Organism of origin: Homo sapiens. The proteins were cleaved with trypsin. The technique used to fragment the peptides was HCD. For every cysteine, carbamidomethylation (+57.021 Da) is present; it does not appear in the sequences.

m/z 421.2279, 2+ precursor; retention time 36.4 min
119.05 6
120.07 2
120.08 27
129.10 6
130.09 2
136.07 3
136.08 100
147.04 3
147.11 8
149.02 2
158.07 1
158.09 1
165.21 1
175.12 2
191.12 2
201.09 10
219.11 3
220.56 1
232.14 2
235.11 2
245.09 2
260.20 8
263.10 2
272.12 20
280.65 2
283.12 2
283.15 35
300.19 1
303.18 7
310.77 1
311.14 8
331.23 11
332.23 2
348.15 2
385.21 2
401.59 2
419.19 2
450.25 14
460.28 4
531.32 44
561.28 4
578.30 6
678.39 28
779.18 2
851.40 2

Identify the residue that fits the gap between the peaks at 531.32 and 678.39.
gap=147.07; residue=phenylalanine (F); residue mass=147.07

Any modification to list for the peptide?
Yes, deamidation on Q4.

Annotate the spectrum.
147.11 y(1) +K, 260.20 y(2) +L, 331.23 y(3) +A, 460.28 y(4) +Q[Deamidated], 531.32 y(5) +A, 678.39 y(6) +F, 311.14 b(2) +YF, 129.10 y(1)-H2O, 130.09 y(1)-NH3, 283.15 a(2), 191.12 FA-CO internal, 201.09 AQ[Deamidated] internal, 219.11 FA internal, 272.12 AQ[Deamidated]A internal, 385.21 AQ[Deamidated]AL internal, 419.19 FAQ[Deamidated]A internal, 120.08 immonium F, 136.08 immonium Y

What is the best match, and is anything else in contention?
YFAQ[Deamidated]ALK 99%